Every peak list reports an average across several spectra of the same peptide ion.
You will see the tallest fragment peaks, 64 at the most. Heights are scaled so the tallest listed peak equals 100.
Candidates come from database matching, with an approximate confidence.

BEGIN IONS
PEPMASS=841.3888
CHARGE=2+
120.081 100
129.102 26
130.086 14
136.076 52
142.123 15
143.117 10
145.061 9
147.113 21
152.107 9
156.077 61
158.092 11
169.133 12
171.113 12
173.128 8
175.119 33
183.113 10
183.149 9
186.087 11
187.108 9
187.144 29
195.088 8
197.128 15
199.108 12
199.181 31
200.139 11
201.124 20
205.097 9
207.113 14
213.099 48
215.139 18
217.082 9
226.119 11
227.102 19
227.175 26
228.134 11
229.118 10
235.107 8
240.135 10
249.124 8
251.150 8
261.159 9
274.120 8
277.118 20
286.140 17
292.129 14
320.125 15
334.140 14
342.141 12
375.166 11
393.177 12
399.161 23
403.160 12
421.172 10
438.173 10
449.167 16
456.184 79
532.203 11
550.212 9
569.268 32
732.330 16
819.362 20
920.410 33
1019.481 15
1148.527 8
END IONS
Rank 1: LTN[Deamidated]GFEVTSYIGGEGH (confidence 0.99)
PTMs: deamidation on N3; Chemical formula: C74H108N18O27; Theoretical neutral mass: 1680.7631 Da; Explained intensity: 64%; Bonds covered: 12 of 15; Protein: Small ribosomal subunit protein uS12 (rpsL, P0A7S3); Organism: Escherichia coli; Residues whose order the peaks leave open: L1-T2, N3-F5
Fragment assignments:
  120.081 immonium F
  456.184 y(5)
  156.077 y(1)
  136.076 immonium Y
  213.099 y(2)
  920.410 y(9)
  569.268 y(6)
  187.144 a(2)
  399.161 y(4)
  201.124 internal VT
  277.118 internal FE
  819.362 y(8)
  215.139 b(2)
  732.330 y(7)
  449.167 internal N[Deamidated]GFE
  320.125 internal N[Deamidated]GF
  1019.481 y(10)
  197.128 b(2)-H2O
  334.140 internal GFE
  342.141 y(3)
  171.113 internal IG
  228.134 internal IGG
  143.117 internal IG-CO
  183.113 internal VT-H2O
  438.173 y(5)-H2O
  229.118 internal EV
  421.172 internal TN[Deamidated]GF
  205.097 internal GF
  217.082 internal TN[Deamidated]
  1148.527 y(11)
  173.128 internal VT-CO
  249.124 internal FE-CO
  195.088 y(2)-H2O

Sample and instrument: Taxon: Escherichia coli. Fragmentation: HCD.